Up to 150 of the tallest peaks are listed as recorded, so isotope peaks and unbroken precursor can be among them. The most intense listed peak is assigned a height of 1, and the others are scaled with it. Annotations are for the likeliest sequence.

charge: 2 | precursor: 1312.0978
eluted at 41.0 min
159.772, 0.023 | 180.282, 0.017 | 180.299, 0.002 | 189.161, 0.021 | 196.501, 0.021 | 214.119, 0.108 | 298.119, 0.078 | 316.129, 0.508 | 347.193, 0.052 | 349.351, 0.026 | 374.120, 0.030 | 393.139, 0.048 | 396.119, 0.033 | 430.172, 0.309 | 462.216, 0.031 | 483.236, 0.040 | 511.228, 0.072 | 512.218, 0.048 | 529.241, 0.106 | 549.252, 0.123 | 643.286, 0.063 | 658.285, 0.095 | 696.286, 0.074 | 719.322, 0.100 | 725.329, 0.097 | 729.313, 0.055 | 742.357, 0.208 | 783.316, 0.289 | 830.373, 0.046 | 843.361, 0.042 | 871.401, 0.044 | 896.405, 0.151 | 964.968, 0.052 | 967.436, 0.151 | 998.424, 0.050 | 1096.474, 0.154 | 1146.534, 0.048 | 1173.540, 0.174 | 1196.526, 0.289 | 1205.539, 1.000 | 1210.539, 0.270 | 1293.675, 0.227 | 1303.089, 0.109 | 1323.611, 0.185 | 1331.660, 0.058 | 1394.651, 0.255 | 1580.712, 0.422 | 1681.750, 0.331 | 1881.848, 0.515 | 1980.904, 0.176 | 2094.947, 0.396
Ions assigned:
347.193: y3 +AEK
462.216: y4 +D
549.252: y5 +S
696.286: y6 +M[+15.9949]
783.316: y7 +S
896.405: y8 +L
967.436: y9 +A
1096.474: y10 +E
1210.539: y11 +N
1323.611: y12 +L
1394.651: y13 +A
1580.712: y15 +GE
1681.750: y16 +T
1881.848: y18 +EA
1980.904: y19 +V
2094.947: y20 +N
1205.539: y22++ +PW[+31.9898]
214.119: b2 +VN
529.241: b4 +PW[+31.9898]
643.286: b5 +N
742.357: b6 +V
871.401: b7 +E
719.322: y7-CH4SO
1146.534: y11-CH4SO
1173.540: y22-CH4SO++
1196.526: y22-H2O++
511.228: b4-H2O
512.218: b4-NH3
725.329: b6-NH3
1303.089: prec-H2O++
316.129: int PW[+31.9898]
430.172: int NPW[+31.9898]
658.285: int PW[+31.9898]NVE
Ranking:
1) VNPW[+31.9898]NVEATGEALNEALSM[+15.9949]SDAEK (confidence 0.90)
Calculated monoisotopic mass: 2622.1755 Da | Mass error: +2.1 ppm | Matched intensity: 89% | From protein: Probable alpha,alpha-trehalose-phosphate synthase [UDP-forming] 7 (TPS7, Q9LMI0) | Position in protein: 488-511

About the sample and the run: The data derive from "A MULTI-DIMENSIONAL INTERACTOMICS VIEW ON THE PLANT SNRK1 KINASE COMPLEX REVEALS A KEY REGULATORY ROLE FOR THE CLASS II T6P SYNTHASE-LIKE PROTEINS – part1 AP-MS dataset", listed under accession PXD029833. The sample material stems from Arabidopsis thaliana. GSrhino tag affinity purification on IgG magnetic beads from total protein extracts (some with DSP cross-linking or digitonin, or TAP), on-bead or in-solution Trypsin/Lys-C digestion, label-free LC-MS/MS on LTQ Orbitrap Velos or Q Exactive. Protease for the digest: trypsin.